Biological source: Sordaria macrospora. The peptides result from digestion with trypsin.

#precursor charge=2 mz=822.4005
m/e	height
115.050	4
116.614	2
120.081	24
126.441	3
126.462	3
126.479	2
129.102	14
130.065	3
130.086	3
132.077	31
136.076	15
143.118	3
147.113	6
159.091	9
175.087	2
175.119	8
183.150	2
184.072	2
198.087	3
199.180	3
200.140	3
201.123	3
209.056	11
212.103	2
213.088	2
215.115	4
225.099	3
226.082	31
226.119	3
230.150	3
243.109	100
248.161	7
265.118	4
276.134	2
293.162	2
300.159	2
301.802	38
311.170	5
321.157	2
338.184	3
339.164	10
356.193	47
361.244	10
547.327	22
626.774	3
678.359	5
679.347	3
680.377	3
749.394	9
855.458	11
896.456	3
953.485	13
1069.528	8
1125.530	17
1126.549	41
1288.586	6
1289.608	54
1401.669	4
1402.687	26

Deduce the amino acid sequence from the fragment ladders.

Charge 2+ and m/z 822.4005 put the neutral mass of the precursor at 1642.786 Da.

y series, reading in from the C-terminus, initial value water plus a proton (19.018):
y1 147.113: +128.095 = K
y2 248.161: +101.048 = T
y3 361.244: +113.083 = L/I
y4 547.327: +186.083 = W
y5 678.359: +131.032 = M
y6 749.394: +71.035 = A
y7 896.456: +147.062 = F
y8 953.485: +57.029 = G
y10 1125.530: +172.045 = possibly D + G
y11 1288.586: +163.056 = Y
y12 1401.669: +113.083 = L/I
Interval from the last y ion to the full peptide (MH+): 242.12 = possibly E + L/I, or K + N

From a start of one proton (1.007), the b ions read from the N-terminal end:
b2 243.109: +242.102 = possibly N + Q
b3 356.193: +113.084 = L/I

Result: [242.102 Da]LY[172.045 Da]GFAMWLTK, incomplete where a mass is shown. Mass does not tell L from I, so L stands for either.

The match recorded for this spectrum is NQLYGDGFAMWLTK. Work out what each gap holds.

Gap 242.102 -> NQ (242.102)
Gap 172.045 -> GD (172.048)
Calculated mass 1642.781 Da; observed 1642.786 Da.

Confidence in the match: 99%
Assigned peaks: immonium F 120.081 | y1-H2O 129.102 | y1-NH3 130.086 | immonium Y 136.076 | y1 147.113 | immonium W 159.091 | a2 215.115 | b2-H2O 225.099 | b2-NH3 226.082 | y2-H2O 230.150 | b2 243.109 | y2 248.161 | int(GFA) 276.134 | b3-H2O 338.184 | b3-NH3 339.164 | b3 356.193 | y3 361.244 | y4 547.327 | y5 678.359 | y6 749.394 | y7 896.456 | y8 953.485 | y10 1125.530 | y11 1288.586 | y12 1401.669